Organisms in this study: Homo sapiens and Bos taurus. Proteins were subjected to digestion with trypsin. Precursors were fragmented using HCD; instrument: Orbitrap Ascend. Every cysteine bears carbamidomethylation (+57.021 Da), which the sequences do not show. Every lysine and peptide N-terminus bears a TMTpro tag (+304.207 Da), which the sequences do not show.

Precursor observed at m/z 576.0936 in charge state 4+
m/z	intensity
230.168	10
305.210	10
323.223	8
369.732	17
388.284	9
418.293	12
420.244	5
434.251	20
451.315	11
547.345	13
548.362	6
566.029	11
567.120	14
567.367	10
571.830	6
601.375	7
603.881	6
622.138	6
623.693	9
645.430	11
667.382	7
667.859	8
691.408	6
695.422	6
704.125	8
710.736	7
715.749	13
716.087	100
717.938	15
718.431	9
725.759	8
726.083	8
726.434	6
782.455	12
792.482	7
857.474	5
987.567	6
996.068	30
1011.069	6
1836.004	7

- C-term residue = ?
  Lysine, K.

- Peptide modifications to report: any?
  No.

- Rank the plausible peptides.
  {"LKQDILDEMRK": "firm"}

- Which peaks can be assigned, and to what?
  * 305.210 = intact tag
* 369.732 = y(3)^2
* 418.293 = b(1)
* 434.251 = y(4)^2
* 451.315 = y(1)
* 547.345 = b(4)^2
* 571.830 = precursor-17^4
* 603.881 = b(5)^2
* 717.938 = b(7)^2
* 782.455 = b(8)^2

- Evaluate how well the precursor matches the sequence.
  Taking 576.1000 as the calculated m/z, the error equals -11.1 ppm.